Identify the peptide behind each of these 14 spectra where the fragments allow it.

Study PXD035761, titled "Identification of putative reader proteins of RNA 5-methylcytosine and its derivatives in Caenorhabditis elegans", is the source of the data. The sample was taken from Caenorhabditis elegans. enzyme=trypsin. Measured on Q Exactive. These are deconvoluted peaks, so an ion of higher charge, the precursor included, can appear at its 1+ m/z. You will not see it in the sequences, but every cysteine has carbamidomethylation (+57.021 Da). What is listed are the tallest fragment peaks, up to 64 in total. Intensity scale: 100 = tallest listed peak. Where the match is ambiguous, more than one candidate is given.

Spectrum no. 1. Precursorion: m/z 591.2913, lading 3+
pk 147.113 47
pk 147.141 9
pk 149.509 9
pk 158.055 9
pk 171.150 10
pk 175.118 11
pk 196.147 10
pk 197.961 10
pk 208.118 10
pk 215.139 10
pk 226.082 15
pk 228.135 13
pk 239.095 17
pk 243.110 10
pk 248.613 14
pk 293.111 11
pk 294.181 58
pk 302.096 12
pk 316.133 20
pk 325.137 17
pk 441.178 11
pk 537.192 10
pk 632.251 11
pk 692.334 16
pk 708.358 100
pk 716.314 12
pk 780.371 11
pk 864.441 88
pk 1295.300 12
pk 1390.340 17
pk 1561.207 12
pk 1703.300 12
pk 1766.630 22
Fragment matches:
y1 147.11
y2 294.18
y6 708.36
y8 864.44
b2 243.11
b7 780.37
b2-NH3 226.08
b6-H2O++ 325.14
int GDE 302.10
Top candidate: QNAEHSLQGVGDEIFK
P(correct): 0.90

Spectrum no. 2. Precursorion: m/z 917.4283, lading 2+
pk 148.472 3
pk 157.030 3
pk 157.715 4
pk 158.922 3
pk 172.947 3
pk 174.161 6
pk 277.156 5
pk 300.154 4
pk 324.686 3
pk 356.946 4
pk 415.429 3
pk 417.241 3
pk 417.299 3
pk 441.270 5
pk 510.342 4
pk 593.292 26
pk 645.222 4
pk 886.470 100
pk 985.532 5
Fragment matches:
y5 593.29
y8 886.47
y9 985.53
b7-H2O 645.22
Top candidate: DGTCSAAWVPPVPGEYK
P(correct): 0.60

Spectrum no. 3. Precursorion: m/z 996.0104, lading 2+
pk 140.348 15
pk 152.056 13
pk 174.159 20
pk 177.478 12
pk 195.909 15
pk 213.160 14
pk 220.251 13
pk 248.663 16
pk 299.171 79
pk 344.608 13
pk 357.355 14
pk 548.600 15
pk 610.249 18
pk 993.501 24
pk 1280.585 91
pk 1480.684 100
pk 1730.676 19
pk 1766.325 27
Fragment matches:
y5 610.25
y11 1280.59
y13 1480.68
b3 299.17
int LV 213.16
Top candidate: LGQLVSLSEQNLVDCSTK
P(correct): 0.60

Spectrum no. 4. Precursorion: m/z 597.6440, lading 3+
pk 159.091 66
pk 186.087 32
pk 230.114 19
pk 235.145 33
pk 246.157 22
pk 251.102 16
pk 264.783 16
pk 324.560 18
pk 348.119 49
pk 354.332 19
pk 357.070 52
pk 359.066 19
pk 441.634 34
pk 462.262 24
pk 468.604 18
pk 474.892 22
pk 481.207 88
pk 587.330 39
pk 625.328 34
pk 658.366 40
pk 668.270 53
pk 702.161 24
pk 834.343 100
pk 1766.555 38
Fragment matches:
y2 246.16
y5 587.33
y6 658.37
immonium W 159.09
Top candidate: YWGISLGQDLANVQAR
P(correct): 0.60

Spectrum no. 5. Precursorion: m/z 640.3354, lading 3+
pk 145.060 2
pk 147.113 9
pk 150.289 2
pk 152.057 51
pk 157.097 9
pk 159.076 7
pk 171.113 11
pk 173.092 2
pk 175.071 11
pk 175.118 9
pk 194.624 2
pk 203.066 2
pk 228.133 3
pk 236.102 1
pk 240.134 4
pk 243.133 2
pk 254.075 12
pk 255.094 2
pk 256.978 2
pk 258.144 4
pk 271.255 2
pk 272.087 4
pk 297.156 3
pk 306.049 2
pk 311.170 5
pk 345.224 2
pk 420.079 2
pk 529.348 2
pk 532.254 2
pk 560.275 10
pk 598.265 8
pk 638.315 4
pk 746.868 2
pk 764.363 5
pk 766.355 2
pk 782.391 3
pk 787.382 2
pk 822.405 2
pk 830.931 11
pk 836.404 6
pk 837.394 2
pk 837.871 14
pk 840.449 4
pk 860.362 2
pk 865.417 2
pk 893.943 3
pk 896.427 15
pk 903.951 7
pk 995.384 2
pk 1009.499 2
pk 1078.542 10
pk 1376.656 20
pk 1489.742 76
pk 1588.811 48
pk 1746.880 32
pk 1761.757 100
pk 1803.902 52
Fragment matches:
y1 147.11
y16 1746.88
b2 173.09
b10++ 532.25
b15 1588.81
y3-H2O++ 157.10
Top candidate: ATSACSQKKTSLLDPSPK
P(correct): 0.40

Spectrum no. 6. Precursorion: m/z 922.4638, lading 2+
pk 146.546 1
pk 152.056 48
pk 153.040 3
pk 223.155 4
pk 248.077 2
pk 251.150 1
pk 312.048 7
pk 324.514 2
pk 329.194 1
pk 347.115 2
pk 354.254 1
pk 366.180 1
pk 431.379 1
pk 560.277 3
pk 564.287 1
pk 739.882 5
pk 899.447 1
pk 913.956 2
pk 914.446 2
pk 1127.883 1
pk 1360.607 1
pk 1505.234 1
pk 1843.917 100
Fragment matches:
y3 329.19
y14++ 739.88
b2 251.15
b3 366.18
y9-NH3 899.45
a2 223.16
precursor-NH3++ 913.96
precursor 1843.92
Top candidate: HIDFSLQSPYGGGRPGR
P(correct): 0.60

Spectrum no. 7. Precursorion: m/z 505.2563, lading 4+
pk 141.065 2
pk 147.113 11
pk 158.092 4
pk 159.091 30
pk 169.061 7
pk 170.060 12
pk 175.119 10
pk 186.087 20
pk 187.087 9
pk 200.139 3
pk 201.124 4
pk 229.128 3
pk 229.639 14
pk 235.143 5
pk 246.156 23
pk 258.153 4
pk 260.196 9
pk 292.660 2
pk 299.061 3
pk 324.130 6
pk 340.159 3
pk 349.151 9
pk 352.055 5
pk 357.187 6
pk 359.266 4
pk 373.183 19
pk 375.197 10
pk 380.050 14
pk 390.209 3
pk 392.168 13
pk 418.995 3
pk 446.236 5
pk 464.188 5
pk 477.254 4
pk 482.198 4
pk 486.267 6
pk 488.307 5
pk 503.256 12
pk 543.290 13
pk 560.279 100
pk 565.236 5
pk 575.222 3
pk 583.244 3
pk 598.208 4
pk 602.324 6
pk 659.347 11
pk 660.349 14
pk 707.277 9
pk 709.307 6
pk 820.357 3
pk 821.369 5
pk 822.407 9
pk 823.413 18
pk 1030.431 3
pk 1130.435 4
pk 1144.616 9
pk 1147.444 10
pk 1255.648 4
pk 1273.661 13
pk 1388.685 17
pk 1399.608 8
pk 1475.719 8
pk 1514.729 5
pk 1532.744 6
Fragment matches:
y1 147.11
y2 260.20
y3 359.27
y4 488.31
y9 1144.62
y10 1273.66
y11 1388.69
y12 1475.72
y13 1532.74
y14++ 823.41
b2 258.15
b3 373.18
b4 486.27
b5 543.29
b12++ 709.31
y10-H2O 1255.65
y13-H2O 1514.73
b12-H2O 1399.61
b14-H2O++ 821.37
Top candidate: TRDIGSDEEREEIEVLK
P(correct): 0.99

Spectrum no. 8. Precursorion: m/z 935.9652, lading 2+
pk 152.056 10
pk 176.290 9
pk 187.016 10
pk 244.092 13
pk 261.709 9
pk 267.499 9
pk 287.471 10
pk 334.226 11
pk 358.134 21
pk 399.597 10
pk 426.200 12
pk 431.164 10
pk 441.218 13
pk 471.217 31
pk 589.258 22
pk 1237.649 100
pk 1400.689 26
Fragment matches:
y10 1237.65
y11 1400.69
b3 244.09
b4 358.13
b5 471.22
Top candidate: GGENIYPTEVEQFLFK
P(correct): 0.90

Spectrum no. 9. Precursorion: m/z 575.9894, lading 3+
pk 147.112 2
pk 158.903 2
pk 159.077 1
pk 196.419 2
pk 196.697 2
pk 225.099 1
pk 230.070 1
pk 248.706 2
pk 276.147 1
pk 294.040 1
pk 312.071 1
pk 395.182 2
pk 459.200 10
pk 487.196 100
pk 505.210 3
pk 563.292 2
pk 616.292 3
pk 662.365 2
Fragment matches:
y1 147.11
b2 225.10
b5 563.29
b6 662.37
Top candidate: SHQPLVLISDLVNYK
P(correct): 0.90

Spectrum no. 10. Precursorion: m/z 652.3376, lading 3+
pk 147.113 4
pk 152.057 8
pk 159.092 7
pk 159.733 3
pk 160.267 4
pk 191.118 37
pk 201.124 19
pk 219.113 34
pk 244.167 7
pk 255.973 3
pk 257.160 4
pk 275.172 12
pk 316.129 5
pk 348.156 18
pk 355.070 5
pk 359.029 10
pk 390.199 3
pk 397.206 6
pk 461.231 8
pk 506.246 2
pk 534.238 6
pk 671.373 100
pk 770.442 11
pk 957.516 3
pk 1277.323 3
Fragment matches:
y1 147.11
y2 244.17
b2 219.11
b3 348.16
a2 191.12
Top candidate: AFEIGDYGFPVLIAMSPK
P(correct): 0.90

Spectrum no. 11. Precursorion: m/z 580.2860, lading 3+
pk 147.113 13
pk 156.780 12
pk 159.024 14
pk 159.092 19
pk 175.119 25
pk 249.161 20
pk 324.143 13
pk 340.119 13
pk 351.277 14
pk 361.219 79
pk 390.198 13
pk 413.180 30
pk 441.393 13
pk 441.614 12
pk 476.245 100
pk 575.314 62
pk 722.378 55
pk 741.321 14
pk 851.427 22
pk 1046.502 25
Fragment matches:
y1 175.12
y3 361.22
y4 476.25
y5 575.31
y6 722.38
y7 851.43
a2 249.16
int PWE 413.18
immonium W 159.09
Top candidate: YIQPWEAEFVDSVR
P(correct): 0.90

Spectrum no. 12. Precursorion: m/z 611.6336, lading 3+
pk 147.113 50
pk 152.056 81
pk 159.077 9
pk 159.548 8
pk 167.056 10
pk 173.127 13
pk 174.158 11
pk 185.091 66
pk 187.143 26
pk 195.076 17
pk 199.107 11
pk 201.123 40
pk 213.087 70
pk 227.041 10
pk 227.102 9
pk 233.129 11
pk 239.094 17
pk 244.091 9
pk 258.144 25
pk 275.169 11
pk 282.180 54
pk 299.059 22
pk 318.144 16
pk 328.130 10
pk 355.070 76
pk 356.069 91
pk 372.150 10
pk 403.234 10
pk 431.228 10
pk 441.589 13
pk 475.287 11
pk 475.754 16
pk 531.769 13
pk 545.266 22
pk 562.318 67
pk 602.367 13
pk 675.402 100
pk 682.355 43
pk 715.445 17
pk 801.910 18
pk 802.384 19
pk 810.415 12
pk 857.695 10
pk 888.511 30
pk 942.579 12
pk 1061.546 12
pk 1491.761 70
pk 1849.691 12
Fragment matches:
y1 147.11
y2 275.17
y5 682.36
y8 1061.55
y12 1491.76
b2 213.09
y2-NH3 258.14
b2-H2O 195.08
a2 185.09
int PYG 318.14
int PYGI 431.23
Top candidate: DPEPYGIHLEPYFQK
P(correct): 0.90

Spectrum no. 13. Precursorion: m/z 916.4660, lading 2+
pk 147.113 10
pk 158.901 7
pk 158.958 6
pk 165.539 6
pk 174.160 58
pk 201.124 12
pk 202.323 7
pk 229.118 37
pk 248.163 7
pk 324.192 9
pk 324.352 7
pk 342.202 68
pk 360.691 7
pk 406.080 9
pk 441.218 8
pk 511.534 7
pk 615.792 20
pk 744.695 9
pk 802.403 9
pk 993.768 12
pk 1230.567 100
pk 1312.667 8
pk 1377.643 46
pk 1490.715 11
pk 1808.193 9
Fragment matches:
y1 147.11
y11 1230.57
y11++ 615.79
y12 1377.64
y13 1490.72
y14++ 802.40
b2 229.12
b3 342.20
b3-H2O 324.19
a2 201.12
Top candidate: EVLLFPAMRPEDGTEK
P(correct): 0.90

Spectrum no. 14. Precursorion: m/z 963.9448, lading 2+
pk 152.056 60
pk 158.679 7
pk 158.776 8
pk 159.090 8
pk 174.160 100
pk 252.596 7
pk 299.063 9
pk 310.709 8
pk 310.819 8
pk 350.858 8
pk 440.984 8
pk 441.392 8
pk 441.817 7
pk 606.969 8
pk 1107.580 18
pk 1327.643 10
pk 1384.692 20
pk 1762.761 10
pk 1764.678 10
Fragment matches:
y10 1107.58
y12 1327.64
y13 1384.69
Top candidate: ESYYGGYGYSINSLTPR
P(correct): 0.60